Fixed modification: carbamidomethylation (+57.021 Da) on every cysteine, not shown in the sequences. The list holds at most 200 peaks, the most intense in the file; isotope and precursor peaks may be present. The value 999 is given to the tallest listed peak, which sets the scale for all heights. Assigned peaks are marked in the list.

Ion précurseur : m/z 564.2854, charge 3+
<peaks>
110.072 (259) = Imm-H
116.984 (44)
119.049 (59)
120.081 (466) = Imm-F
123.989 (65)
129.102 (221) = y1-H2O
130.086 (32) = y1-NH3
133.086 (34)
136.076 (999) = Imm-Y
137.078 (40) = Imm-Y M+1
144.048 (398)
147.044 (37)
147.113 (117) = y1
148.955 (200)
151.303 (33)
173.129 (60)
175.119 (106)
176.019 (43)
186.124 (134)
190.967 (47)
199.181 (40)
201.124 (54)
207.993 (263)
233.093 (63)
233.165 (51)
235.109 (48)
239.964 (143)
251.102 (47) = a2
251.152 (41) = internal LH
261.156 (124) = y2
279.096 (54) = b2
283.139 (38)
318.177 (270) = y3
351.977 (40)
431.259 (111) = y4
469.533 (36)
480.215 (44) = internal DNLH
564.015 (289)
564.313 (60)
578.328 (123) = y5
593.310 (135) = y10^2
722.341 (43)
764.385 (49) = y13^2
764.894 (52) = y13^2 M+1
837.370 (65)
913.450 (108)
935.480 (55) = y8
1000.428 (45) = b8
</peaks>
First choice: YDNLHLEDLFIGNK (prob. 99%)
Monoisotopic mass: 1689.8362 Da
Precursor error: -1.1 ppm
Bonds covered: 10 of 13
Organism: Homo sapiens
Observed mass: 1689.834 Da

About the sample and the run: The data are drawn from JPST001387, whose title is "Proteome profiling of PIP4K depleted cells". Sample from Homo sapiens. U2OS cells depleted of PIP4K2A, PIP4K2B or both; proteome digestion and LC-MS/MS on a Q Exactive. The sample: strain: U2OS; material: cells. Proteolysis was carried out with trypsin. Instrument: Q Exactive.